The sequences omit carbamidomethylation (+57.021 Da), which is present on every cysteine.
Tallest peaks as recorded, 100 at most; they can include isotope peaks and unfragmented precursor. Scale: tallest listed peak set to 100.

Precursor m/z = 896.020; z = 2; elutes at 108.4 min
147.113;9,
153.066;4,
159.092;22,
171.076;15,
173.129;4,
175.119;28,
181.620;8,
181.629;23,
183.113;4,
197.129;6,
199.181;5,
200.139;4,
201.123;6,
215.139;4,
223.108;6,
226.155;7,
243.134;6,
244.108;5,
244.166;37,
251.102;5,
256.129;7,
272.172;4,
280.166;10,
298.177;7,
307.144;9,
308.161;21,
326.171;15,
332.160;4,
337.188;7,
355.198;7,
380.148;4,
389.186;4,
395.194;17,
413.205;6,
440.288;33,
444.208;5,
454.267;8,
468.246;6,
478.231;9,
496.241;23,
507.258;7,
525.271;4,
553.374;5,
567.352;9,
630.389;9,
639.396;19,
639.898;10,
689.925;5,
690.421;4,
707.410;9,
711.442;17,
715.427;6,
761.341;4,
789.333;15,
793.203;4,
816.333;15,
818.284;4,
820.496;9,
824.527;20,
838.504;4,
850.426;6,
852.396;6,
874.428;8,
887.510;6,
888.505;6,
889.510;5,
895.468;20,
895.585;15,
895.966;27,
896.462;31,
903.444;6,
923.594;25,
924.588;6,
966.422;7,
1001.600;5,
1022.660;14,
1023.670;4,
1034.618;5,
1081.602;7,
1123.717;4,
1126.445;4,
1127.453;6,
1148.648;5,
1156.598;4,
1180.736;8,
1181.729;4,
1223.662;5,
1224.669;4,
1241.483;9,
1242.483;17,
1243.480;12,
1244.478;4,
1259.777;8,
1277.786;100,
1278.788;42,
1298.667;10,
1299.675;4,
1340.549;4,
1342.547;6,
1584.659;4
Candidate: (pyro)-QTLSTPGTVVLGTIPVPK
Reliability: confident, 99%
Could also be: none
Formula: C82H139N19O25 | Intensity explained: 49% | Protein: Nucleoside-triphosphatase C1orf57 (Ntpcr, G3GWZ6) | Location: 131-148 | Protein's organism: Cricetulus griseus | Order not shown by the fragments: Q1-L3, G12-T13, P15-V16
Labelled peaks: y1 (147.113), y2 (244.166), y4 (440.288), y5 (553.374), y7 (711.442), y8 (824.527), y9 (923.594), y10 (1022.660), y11 (1123.717), y12 (1180.736), y13 (1277.786), y13^2+ (639.396), y14^2+ (689.925), b3 (326.171), b4 (413.205), y2-18 (226.155), y13-18 (1259.777), y13-18^2+ (630.389), b3-18 (308.161), b4-18 (395.194), b5-18 (496.241), b9-18 (850.426), a3 (298.177), parent-17^2+ (887.510), internal PV (197.129), internal TL (215.139), internal TPG (256.129), internal PGTV (355.198), internal PGTVV (454.267), internal PGTVVL (567.352), y13^2+ isotope (639.898), y14^2+ isotope (690.421), y10 isotope (1023.670), y12 isotope (1181.729), y13 isotope (1278.788)
Likely also present: LSGMLDGLVNVGWVDCDTQDSLCK, 3+, precursor 894.75. Ions: b2 (201.123), y2 (307.144), b4 (389.186), y4 (507.258), y8 (966.422), y10 (1241.483), y11 (1340.549)

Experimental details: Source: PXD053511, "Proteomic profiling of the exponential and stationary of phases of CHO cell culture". Sample: Cricetulus griseus. Recorded for this sample: strain: CHO-K1GS (non-antibody producing); material: cell pellet; medium: CD FortiCHO with 4 mM L-glutamine; treatment: cycloheximide before harvest; dose: 100 µg/ml for 5 min; time: 96 h (exponential phase). Enzymatic digestion was performed using trypsin. Spectra were acquired by HCD fragmentation; the instrument was Orbitrap Eclipse.